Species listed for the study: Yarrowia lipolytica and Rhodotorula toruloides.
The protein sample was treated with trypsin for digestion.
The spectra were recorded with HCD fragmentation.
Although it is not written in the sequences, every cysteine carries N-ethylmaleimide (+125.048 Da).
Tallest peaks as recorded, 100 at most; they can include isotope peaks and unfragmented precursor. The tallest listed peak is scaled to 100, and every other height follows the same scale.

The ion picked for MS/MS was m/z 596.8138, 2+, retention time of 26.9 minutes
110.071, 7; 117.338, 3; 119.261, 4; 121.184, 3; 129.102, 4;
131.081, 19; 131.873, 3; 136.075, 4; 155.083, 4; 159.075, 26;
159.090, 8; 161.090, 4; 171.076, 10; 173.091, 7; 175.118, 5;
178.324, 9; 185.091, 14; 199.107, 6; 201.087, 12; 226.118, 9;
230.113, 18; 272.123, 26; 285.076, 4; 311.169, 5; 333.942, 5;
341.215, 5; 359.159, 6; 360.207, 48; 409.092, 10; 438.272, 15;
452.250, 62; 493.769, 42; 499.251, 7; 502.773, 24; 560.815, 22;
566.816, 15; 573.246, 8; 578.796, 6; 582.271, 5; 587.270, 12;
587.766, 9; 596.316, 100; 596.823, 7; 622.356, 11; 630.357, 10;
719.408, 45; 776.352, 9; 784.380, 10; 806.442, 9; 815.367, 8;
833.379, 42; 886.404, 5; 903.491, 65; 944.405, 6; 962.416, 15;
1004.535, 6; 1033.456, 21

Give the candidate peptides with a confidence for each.
STTPSPPSPPPK
Probability correct: 99%

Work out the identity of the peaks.
903.491 → y(9)
452.250 → y(9)++
360.207 → y(7)++
719.408 → y(7)
493.769 → y(10)-H2O++
272.123 → b(3)-H2O
502.773 → y(10)++
438.272 → y(4)
185.091 → internal-PS
622.356 → y(6)
171.076 → b(2)-H2O
806.442 → y(8)
1004.535 → y(10)
199.107 → internal-TP
341.215 → y(3)
161.090 → a(2)
129.102 → y(1)-H2O

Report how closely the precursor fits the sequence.
Calculated m/z: 596.8141; error: -0.4 ppm.

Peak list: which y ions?
y3, y4, y6, y7, y8, y9 and y10.

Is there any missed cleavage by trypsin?
The peptide contains none.